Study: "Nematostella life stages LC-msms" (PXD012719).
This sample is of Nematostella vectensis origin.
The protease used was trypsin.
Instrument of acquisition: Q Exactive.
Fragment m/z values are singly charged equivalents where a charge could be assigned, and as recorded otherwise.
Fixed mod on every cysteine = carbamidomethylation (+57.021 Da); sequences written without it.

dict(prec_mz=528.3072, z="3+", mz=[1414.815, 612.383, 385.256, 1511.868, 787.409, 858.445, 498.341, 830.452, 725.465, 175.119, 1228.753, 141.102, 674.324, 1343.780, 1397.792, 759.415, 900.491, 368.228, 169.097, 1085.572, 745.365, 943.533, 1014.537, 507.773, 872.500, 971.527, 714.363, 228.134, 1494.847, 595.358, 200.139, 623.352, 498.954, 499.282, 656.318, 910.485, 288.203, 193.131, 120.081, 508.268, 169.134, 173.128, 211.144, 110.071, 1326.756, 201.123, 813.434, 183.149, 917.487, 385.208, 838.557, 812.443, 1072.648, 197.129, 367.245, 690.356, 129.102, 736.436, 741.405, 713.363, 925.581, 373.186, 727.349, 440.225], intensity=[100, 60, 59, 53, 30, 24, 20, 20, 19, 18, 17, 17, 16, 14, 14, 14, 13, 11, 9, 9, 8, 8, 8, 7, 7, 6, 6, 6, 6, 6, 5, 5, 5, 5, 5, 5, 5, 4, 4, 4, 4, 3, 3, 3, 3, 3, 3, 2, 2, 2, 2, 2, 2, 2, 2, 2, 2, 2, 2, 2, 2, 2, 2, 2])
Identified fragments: 175.119: y1 | 288.203: y2 | 385.256: y3 | 193.131: y3^2 | 498.341: y4 | 612.383: y5 | 725.465: y6 | 838.557: y7 | 925.581: y8 | 1072.648: y9 | 1228.753: y10 | 1343.780: y11 | 1414.815: y12 | 1511.868: y13 | 169.097: b2 | 745.365: b7 | 373.186: b7^2 | 858.445: b8 | 971.527: b9 | 1085.572: b10 | 367.245: y3-H2O | 368.228: y3-NH3 | 595.358: y5-NH3 | 1326.756: y11-NH3 | 1397.792: y12-NH3 | 1494.847: y13-NH3 | 727.349: b7-H2O | 141.102: a2 | 830.452: a8 | 943.533: a9 | 173.128: SL-CO internal | 183.149: LP-CO internal | 200.139: LN-CO internal | 201.123: SL internal | 211.144: LP internal | 228.134: LN internal | 440.225: PADR internal | 674.324: PADRFS internal | 120.081: F immonium
Peptide call: APADRFSLLNLPLR (firm)
Modified residues: none | Error: +0.4 ppm | Intensity explained: 80% | Cleavages seen: 13 of 13